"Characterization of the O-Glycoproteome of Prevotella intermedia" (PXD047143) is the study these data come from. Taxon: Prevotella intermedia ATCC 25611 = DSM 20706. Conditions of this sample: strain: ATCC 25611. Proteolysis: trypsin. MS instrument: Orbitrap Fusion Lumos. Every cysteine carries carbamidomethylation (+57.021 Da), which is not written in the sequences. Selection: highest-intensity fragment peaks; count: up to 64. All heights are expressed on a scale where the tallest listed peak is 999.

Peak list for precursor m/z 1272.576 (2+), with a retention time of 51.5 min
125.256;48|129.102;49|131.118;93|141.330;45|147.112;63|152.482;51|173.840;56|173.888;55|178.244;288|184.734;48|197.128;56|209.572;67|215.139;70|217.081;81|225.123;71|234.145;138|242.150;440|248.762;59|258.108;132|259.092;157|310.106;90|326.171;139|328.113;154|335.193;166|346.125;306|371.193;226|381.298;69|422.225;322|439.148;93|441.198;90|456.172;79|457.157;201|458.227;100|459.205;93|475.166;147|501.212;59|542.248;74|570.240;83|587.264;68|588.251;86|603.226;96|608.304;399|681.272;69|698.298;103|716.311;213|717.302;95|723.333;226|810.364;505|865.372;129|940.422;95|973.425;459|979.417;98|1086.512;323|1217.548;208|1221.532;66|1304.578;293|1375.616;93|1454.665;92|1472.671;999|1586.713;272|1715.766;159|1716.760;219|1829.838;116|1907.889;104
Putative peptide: LQESEEIENPASMLYSDWSTSK
Match confidence: 0.50
Runners-up: LQESEEIENPASMIYSDWSTSK (0.50)
These differ only by I and L, which have the same mass.
Peak labels under the best match: 147.112 is y1+ | 234.145 is y2+ | 335.193 is y3+ | 422.225 is y4+ | 608.304 is y5+ | 723.333 is y6+ | 810.364 is y7+ | 973.425 is y8+ | 1086.512 is y9+ | 1217.548 is y10+ | 1304.578 is y11+ | 1375.616 is y12+ | 1472.671 is y13+ | 1586.713 is y14+ | 1715.766 is y15+ | 242.150 is b2+ | 371.193 is b3+ | 458.227 is b4+ | 587.264 is b5+ | 716.311 is b6+ | 129.102 is y1-H2O+ | 1454.665 is y13-H2O+ | 225.123 is b2-NH3+ | 441.198 is b4-NH3+ | 570.240 is b5-NH3+ | 698.298 is b6-H2O+ | 940.422 is b8-H2O+ | 1716.760 is b15-H2O+ | 217.081 is int ES | 258.108 is int QE | 259.092 is int EE | 328.113 is int ESE-H2O | 346.125 is int ESE | 459.205 is int SEEI | 475.166 is int ESEE